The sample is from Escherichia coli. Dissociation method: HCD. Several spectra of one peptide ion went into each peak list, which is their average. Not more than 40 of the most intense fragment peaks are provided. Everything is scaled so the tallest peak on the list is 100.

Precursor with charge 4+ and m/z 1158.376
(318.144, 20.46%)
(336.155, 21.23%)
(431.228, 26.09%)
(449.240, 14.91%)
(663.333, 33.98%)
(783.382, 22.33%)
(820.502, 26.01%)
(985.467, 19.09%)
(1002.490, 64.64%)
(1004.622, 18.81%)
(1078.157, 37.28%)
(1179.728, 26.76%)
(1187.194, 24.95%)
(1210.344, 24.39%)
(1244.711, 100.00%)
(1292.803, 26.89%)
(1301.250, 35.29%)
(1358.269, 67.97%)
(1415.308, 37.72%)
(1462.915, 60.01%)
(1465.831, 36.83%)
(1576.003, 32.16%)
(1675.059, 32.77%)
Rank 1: TFSLVDPQNPPATFWTINIDSMFFSVVLGLLFLVLFRSVAK - 90%
Molecular formula: C223H337N49O56S
Calculated mass: 4629.4750 Da
Matched intensity: 88%
Cleavages seen: 16 of 40
Protein: ATP synthase subunit a (atpB, P0AB98)
Taxon: Escherichia coli
Residues whose order the peaks leave open: T1-S3, V5-D6, P7-N9, P10-I17, S21-M22, F24-V26, G29-L30, F32-V34, L35-K41
Labelled peaks: 318.144: b(3)-H2O; 336.155: b(3); 431.228: b(4)-H2O; 449.240: b(4); 663.333: b(6); 820.502: y(7); 985.467: b(9)-NH3; 1002.490: b(9); 1004.622: y(18)++; 1078.157: y(19)++; 1179.728: y(10); 1187.194: y(21)++; 1210.344: y(32)+++; 1244.711: y(22)++; 1292.803: y(11); 1301.250: y(23)++; 1358.269: y(24)++; 1462.915: y(13); 1576.003: y(14); 1675.059: y(15)